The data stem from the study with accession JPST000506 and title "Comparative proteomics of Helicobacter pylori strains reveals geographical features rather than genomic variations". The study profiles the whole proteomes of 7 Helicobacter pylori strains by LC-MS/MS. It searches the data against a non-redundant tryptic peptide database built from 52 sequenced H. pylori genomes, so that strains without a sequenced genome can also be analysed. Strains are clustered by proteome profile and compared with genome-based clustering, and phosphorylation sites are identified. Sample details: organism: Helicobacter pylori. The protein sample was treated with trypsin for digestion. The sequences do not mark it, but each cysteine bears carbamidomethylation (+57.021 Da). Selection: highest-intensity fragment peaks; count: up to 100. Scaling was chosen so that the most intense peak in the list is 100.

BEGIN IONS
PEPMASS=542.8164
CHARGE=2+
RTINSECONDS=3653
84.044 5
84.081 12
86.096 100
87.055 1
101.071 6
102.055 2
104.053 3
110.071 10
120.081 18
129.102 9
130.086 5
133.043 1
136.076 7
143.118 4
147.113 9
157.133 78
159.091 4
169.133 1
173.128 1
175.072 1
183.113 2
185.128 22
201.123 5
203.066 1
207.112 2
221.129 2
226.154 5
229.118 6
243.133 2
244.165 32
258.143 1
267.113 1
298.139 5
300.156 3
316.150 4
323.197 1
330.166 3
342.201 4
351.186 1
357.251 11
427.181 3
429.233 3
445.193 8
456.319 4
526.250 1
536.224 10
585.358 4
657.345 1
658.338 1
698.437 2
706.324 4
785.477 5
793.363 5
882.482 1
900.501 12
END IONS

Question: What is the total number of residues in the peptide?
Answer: The peptide has 10 residues.

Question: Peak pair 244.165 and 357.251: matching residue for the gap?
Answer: A gap of 113.086 fits leucine or isoleucine (L/I), residue mass 113.084.

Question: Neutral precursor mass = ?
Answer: The calculation (m/z − 1.00728) × 2 returns 1083.618 Da.

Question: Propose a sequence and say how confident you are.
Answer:
1) ALDSLEVLPK [0.99]

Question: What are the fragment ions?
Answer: E-H2O immonium = 84.044, K-NH3 immonium = 84.081, L/I immonium = 86.096, E immonium = 102.055, y1-H2O+ = 129.102, y1-NH3+ = 130.086, y1+ = 147.113, a2+ = 157.133, internal-SL-CO = 173.128, internal-DS-CO = 175.072, internal-SL-H2O = 183.113, b2+ = 185.128, internal-SL = 201.123, internal-DS = 203.066, y2-H2O+ = 226.154, internal-LD = 229.118, internal-LE = 243.133, y2+ = 244.165, internal-LDS-H2O = 298.139, b3+ = 300.156, internal-LDS = 316.150, internal-SLE = 330.166, internal-LEV = 342.201, y3+ = 357.251, internal-LDSL = 429.233, internal-DSLE = 445.193, y4+ = 456.319, y5+ = 585.358, y6+ = 698.437, y7+ = 785.477, y8-H2O+ = 882.482, y8+ = 900.501

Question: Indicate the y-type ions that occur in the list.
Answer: y1, y2, y3, y4, y5, y6, y7 and y8.

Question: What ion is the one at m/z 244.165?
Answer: Ion y2+ is the peak at m/z 244.165: the last 2 residues (PK), charge 1+.